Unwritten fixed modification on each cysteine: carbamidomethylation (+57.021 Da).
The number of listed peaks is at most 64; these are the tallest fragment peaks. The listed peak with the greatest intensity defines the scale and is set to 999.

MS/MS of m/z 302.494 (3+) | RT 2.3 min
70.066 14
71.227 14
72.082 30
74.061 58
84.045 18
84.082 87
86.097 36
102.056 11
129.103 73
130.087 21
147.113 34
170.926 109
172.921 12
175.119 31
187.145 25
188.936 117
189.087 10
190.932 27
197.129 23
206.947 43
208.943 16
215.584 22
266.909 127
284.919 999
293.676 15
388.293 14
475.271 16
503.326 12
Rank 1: TVGSTSTPR
Match confidence: 60%
Other possibilities: anything else (40%)
Precursor neutral mass: 904.460 Da
Annotated peaks: 74.061 is a1, 175.119 is y1, 72.082 is imm(V), 70.066 is imm(P)

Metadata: Organism of origin: Homo sapiens. The sample was digested using trypsin. Fragmentation type: HCD.